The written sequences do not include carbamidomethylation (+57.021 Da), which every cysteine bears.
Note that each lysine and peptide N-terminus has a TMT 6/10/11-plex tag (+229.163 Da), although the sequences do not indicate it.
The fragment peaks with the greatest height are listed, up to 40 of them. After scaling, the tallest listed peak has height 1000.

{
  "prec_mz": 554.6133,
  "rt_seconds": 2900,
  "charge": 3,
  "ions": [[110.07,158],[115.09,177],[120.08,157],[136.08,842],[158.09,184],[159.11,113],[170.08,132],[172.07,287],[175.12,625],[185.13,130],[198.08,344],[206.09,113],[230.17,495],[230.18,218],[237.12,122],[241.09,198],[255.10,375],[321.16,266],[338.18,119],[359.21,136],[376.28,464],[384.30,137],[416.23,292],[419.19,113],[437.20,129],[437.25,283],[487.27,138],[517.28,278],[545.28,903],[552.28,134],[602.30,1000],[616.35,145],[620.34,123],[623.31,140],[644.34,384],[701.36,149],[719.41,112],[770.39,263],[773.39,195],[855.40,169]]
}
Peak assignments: 136.08 -> immonium Y; 158.09 -> y1-NH3+; 175.12 -> y1+; 230.17 -> cleaved tag; 321.16 -> y2-NH3+; 338.18 -> y2+; 416.23 -> b2+; 517.28 -> a3+; 545.28 -> b3+; 602.30 -> y4+; 616.35 -> a4+; 644.34 -> b4+; 701.36 -> y5+; 770.39 -> y6-H2O+; 773.39 -> b5+
Suggested sequence: GQ(+0.98)EVETSVTYYR [very high]
Modifications: deamidation on Q2
Formula: C70[13C]4H113N16[15N]O26
Precursor error: +2.0 ppm
Explained intensity: 57%
Backbone bonds with an ion: 8 of 11
Species: Homo sapiens
Order not shown by the fragments: G1-Q2, T6-S7, T9-Y10

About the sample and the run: Sample source (organism): Homo sapiens. The sample: run type: fraction series; material: cells; fraction: 1. Protease for the digest: trypsin. These are HCD spectra acquired on Q Exactive HF.